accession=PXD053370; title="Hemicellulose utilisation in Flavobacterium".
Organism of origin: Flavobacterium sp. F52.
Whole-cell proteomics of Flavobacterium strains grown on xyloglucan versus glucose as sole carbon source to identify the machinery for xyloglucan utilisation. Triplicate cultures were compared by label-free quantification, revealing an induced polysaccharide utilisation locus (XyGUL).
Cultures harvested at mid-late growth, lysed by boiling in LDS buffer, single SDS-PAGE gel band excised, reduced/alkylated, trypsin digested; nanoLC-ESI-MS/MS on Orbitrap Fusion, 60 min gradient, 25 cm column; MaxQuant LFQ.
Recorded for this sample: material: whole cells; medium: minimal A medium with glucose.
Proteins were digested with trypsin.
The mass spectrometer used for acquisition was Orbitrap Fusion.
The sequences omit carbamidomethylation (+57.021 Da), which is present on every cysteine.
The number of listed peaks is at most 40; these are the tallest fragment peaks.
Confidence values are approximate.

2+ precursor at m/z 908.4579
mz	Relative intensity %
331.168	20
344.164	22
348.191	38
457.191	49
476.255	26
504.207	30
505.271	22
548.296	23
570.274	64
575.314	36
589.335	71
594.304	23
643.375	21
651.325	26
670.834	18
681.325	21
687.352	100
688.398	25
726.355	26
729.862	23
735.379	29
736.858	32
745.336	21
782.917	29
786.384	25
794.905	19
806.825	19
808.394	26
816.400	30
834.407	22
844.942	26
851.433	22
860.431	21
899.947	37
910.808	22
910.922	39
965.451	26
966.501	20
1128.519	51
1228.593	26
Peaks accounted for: y5+ 651.325; y8+ +DAQ 965.451; y9+ +Y 1128.519; y11++ +IV 670.834; y13++ +YQ 816.400; b3+ +AIY 348.191; b4+ +Q 476.255; b5+ +I 589.335; b6+ +V 688.398; b8+ +YD 966.501; y4-NH3+ 505.271; y12-NH3++ 726.355; prec-NH3++ 899.947
What it could be:
1) AIYQIVYDAQEEVFK - almost certain, 99%
Precursor error: -4.3 ppm
Matched intensity: 34%
Backbone bonds with an ion: 8 of 14
Order not shown by the fragments: A1-I2, A9-Q10, E11-K15